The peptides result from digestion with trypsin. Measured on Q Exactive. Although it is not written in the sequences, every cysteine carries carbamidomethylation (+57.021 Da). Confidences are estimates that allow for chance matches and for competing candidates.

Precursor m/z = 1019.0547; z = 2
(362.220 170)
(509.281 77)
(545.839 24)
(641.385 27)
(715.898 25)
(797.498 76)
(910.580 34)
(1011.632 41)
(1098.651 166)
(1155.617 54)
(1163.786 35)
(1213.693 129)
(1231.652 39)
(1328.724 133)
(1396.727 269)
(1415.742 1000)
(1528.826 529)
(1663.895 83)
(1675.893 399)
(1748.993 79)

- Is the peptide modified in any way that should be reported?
  No, none.

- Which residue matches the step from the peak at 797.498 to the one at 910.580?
  The spacing comes out at 113.082. That corresponds to leucine or isoleucine (L/I), residue mass 113.084.

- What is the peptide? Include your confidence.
  TLFFLSDDSTLRPVAIEL
Confidence: almost certain, 99%
Also possible: none close

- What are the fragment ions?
  b4 (509.281) | y6 (641.385) | y7 (797.498) | y8 (910.580) | y9 (1011.632) | y10 (1098.651) | y11 (1213.693) | y12 (1328.724) | b12 (1396.727) | y13 (1415.742) | y14 (1528.826) | b15 (1663.895) | y15 (1675.893)